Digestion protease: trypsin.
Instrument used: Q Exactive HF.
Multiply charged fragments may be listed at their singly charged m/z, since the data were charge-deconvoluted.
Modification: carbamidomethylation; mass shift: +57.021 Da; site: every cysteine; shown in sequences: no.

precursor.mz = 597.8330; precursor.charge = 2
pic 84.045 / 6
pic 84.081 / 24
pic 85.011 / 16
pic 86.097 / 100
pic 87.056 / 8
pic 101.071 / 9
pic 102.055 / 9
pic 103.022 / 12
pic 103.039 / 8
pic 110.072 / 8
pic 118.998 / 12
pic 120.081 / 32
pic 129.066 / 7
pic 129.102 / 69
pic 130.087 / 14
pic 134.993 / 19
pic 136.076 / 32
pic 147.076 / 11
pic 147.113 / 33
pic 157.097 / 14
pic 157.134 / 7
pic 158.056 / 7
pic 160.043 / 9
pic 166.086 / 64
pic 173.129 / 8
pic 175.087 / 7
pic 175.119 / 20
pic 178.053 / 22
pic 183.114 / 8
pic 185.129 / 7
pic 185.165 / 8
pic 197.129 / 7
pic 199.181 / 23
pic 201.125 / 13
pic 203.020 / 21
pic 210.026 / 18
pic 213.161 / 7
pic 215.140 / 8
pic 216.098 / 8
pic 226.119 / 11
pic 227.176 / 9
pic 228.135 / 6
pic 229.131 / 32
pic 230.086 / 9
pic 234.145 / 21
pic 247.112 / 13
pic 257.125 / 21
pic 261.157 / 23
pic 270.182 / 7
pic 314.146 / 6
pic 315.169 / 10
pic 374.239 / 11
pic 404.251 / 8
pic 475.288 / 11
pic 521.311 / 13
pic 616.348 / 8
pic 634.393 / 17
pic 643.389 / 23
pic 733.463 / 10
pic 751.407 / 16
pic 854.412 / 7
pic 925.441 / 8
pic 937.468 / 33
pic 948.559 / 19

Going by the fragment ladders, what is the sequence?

The precursor appears at m/z 597.8330 with charge 2+; its neutral mass is 1193.651 Da.

For the y series, read from the C-terminus and start from water plus a proton (19.018):
y1 147.113: +128.095 = K
y2 261.157: +114.044 = N
y3 374.239: +113.082 = L/I
y4 521.311: +147.072 = F
y5 634.393: +113.082 = L/I
y6 733.463: +99.070 = V
y8 948.559: +215.096 = a gap consistent with N + T, or Q + S
MH+ minus the last y ion: 246.10 = a gap consistent with M(+15.99) + V

Sequence with mass gaps: [246.10 Da][215.096 Da]VLFLNK. L is written for L/I.

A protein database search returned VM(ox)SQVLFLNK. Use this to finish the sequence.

Gap 246.10 -> VM(ox) (246.104)
Gap 215.096 -> SQ (215.091)
Peptide mass: 1193.648 Da (calculated).

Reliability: 99%
Assigned peaks: y1 = 147.113 | y2 = 261.157 | y3 = 374.239 | y4 = 521.311 | y5 = 634.393 | y6 = 733.463 | y8 = 948.559 | b2 = 247.112 | y1-H2O = 129.102 | y1-NH3 = 130.087 | b2-CH4SO = 183.114 | internal SQV = 315.169 | immonium Q-NH3 = 84.045 | immonium K-NH3 = 84.081 | immonium L/I = 86.097 | immonium N = 87.056 | immonium Q = 101.071 | immonium F = 120.081